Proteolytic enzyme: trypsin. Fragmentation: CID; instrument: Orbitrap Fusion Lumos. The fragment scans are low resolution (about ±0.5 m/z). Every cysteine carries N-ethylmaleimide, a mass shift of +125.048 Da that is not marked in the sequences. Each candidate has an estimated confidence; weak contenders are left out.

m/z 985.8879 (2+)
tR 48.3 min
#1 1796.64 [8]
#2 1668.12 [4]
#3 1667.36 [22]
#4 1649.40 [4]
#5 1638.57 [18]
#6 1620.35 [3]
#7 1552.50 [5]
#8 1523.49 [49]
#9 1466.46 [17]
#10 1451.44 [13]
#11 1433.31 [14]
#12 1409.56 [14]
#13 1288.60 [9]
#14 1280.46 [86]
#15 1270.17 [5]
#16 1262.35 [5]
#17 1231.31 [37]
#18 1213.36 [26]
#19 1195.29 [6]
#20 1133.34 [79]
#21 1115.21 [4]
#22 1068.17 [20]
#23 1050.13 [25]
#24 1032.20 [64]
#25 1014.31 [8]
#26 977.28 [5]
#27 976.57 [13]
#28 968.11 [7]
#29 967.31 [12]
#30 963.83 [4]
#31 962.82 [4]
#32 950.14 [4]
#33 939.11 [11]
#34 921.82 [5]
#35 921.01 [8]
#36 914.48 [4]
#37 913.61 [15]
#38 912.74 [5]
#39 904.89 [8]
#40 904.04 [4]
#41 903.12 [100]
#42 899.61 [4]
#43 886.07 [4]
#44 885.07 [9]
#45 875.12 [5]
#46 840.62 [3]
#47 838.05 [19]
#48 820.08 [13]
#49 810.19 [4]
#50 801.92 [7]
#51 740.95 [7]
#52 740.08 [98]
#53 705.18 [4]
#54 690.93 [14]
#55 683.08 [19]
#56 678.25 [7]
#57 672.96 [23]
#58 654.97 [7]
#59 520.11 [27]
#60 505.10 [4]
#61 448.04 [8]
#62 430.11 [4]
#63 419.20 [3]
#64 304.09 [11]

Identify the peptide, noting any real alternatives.
SGGMDGGEFTEYGYTDER (prob. 99%)

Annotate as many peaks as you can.
304.09 y2 | 419.20 y3 | 520.11 y4 | 683.08 y5 | 740.08 y6 | 903.12 y7 | 1032.20 y8 | 1133.34 y9 | 1280.46 y10 | 1409.56 y11 | 705.18 y11++ | 1466.46 y12 | 1523.49 y13 | 1638.57 y14 | 913.61 y16++ | 448.04 b5 | 505.10 b6 | 690.93 b8 | 838.05 b9 | 939.11 b10 | 1068.17 b11 | 1231.31 b12 | 1451.44 b14 | 1552.50 b15 | 1667.36 b16 | 1796.64 b17 | 1014.31 y8-H2O | 1115.21 y9-H2O | 1262.35 y10-H2O | 904.89 y16-H2O++ | 430.11 b5-H2O | 672.96 b8-H2O | 921.01 b10-H2O | 1050.13 b11-H2O | 1213.36 b12-H2O | 1270.17 b13-H2O | 1433.31 b14-H2O | 1649.40 b16-H2O | 810.19 a9 | 820.08 b9-H2O or y14++ | 885.07 y15++ or y7-H2O | 976.57 p-H2O++ | 740.95 y6 iso1 | 904.04 y7 iso1 | 921.82 b10-H2O iso1

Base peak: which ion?
You are looking at y7 at m/z 903.12, which corresponds to the last 7 residues (YGYTDER), charge 1+.

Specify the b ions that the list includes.
b5, b6, b8, b9, b10, b11, b12, b14, b15, b16 and b17.